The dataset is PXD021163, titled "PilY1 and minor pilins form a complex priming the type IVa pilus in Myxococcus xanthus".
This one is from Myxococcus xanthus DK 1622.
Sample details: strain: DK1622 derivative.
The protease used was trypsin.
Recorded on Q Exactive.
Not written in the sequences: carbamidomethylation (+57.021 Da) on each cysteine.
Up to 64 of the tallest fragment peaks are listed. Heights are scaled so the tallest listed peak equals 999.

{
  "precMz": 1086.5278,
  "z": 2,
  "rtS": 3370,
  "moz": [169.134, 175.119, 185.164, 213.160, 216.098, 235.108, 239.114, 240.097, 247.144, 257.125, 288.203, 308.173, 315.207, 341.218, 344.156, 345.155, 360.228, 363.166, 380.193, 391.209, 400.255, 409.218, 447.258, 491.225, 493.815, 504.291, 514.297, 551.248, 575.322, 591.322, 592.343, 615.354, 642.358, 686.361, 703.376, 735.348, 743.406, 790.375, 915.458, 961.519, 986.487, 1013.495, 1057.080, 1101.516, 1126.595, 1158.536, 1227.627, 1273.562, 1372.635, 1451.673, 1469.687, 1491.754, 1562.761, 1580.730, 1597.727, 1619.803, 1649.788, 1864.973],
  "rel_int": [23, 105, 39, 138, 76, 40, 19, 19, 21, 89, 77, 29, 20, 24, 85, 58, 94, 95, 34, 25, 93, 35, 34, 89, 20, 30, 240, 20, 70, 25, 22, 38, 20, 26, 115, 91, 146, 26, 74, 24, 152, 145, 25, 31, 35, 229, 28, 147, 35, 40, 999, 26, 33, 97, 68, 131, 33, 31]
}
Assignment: LVFSQQPVDGDAGDTQPELR (low, 50%) / LVFSQQPVDGDAGDTQPEIR (low, 50%)
Annotation (best match): {"y14": 1469.69, "y4": 514.30, "y11": 1158.54, "y9": 986.49, "y12": 1273.56, "y6": 743.41, "b2": 213.16, "b6": 703.38, "y1": 175.12, "y15-NH3": 1580.73, "int(FSQ)": 363.17, "b3": 360.23, "y14^2": 735.35, "int(QQ)": 257.13, "int(FSQQ)": 491.23, "int(SQQ)": 344.16, "y2": 288.20, "int(SQ)": 216.10, "y8": 915.46, "b5": 575.32, "y15": 1597.73, "int(FSQ-H2O)": 345.16, "int(FS)": 235.11, "y14-H2O": 1451.67, "a2": 185.16, "y13": 1372.64, "b4": 447.26, "y10": 1101.52, "y15-H2O^2": 790.38, "int(VF)": 247.14, "y5": 642.36}